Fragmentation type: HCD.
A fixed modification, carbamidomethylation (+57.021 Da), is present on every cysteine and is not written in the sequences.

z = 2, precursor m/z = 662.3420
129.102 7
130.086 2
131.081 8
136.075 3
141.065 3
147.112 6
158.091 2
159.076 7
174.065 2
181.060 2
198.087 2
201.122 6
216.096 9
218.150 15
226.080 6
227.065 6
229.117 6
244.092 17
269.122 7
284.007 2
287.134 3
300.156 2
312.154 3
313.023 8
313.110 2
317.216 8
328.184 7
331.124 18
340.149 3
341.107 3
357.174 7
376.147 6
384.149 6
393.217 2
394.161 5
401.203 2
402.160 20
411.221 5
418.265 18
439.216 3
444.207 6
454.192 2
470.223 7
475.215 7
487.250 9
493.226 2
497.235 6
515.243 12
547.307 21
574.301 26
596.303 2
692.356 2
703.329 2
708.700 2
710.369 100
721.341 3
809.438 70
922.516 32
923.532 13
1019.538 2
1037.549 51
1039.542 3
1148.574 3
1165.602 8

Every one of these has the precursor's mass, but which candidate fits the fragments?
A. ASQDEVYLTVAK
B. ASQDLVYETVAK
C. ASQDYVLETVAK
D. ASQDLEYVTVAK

Choice B, ASQDLVYETVAK.

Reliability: 99%
Interpreted peaks:
129.102: y1-H2O
130.086: y1-NH3
131.081: a2
136.075: imm. Y
141.065: b2-H2O
147.112: y1
159.076: b2
198.087: int. SQ-H2O
201.122: y2-NH3
216.096: int. SQ
218.150: y2
229.117: int. DL
244.092: int. QD
269.122: b3-H2O
287.134: b3
313.110: int. SQD-H2O
317.216: y3
328.184: int. DLV
331.124: int. SQD
357.174: int. QDL
376.147: int. YET-H2O
384.149: b4-H2O
394.161: int. YET
401.203: int. ETVA
402.160: b4
418.265: y4
444.207: int. SQDL
487.250: a5
493.226: int. VYET
497.235: b5-H2O
515.243: b5
547.307: y5
574.301: y10-H2O++
596.303: b6-H2O
692.356: y6-H2O
710.369: y6
809.438: y7
922.516: y8
1019.538: y9-H2O
1037.549: y9
1148.574: y10-NH3
1165.602: y10